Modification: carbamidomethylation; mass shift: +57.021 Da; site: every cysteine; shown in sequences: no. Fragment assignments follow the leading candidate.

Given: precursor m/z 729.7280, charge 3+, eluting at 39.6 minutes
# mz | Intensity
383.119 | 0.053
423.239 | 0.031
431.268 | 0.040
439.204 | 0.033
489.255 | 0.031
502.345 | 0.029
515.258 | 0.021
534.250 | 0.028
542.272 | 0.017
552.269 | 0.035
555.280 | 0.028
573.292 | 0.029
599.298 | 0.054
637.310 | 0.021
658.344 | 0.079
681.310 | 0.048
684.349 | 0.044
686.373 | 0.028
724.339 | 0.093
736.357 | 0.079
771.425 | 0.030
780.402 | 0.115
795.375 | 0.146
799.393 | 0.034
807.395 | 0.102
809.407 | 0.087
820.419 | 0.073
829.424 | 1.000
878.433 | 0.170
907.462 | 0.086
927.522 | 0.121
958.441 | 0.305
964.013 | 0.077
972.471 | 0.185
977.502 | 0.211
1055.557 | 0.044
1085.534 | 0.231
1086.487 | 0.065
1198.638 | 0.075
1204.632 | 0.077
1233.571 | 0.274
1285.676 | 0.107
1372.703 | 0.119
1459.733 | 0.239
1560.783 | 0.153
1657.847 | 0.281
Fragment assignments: 552.27 -> y4, 681.31 -> y5, 809.41 -> y6, 972.47 -> y7, 1198.64 -> y9, 1285.68 -> y10, 1372.70 -> y11, 1459.73 -> y12, 1560.78 -> y13, 1657.85 -> y14, 829.42 -> y14 2+, 907.46 -> y16 2+, 964.01 -> y17 2+, 431.27 -> b4, 534.25 -> y4-H2O, 820.42 -> y14-H2O 2+, 573.29 -> internal PTSSSL
ID: LFLGVPTSSSLLYKEEFEK
Chance of being right: 99%
Monoisotopic mass: 2186.1511 Da
Precursor mass error: +5.1 ppm
Explained intensity: 51%
Bonds covered: 13 of 18

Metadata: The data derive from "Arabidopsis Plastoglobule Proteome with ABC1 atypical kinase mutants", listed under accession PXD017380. The sample originates from Arabidopsis thaliana. Experimental condition: strain: Col-0; time: 2.5 weeks growth; medium: soil, 16 hour photoperiod. enzyme=trypsin. The mass spectrometer used for acquisition was Q Exactive.